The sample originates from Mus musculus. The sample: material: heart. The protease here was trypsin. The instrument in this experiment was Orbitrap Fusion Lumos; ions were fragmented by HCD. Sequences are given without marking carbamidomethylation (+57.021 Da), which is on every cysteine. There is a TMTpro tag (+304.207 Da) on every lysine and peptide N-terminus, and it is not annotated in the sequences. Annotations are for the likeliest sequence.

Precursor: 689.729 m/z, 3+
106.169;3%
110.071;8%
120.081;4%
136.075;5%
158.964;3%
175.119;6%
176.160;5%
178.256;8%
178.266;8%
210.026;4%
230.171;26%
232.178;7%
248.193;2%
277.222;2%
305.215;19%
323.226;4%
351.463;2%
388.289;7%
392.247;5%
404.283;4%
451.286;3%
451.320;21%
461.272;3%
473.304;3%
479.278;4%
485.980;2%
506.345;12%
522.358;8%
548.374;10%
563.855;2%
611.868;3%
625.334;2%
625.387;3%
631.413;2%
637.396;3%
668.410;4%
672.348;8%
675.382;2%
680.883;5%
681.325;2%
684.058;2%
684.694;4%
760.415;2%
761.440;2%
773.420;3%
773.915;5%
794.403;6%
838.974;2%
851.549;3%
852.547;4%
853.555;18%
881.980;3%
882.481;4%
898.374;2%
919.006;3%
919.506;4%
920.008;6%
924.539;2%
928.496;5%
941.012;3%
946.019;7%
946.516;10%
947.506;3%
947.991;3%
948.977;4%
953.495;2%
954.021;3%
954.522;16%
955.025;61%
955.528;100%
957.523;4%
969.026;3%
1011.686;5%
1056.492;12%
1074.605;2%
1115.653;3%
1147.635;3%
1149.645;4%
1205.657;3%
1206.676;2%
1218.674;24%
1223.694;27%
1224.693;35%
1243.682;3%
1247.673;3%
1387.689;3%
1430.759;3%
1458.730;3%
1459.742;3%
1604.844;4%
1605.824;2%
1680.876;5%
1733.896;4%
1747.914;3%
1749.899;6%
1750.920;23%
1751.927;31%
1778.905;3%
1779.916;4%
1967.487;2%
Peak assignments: immonium F 120.08, cleaved tag 305.22, b1 392.25, a2 451.29, y1 451.32, b2-H2O 461.27, b2 479.28, y4++ 506.35, y2 522.36, y5++ 563.86, y6++ 637.40, p-NH3+++ 684.06, b8++ 773.42, b8++ 13C 773.92, b4 794.40, y4 1011.69, b6 1056.49
Match: SSWEFDGKAK (probable)
Modified residues: only the fixed ones | Formula: C76[13C]21H150N16[15N]6O26 | Share of listed intensity explained: 15% | From protein: Titin (Ttn, A2ASS6) | Measured neutral mass: 2066.165 Da | Residues the ladder does not order: W3-E4, G7-K8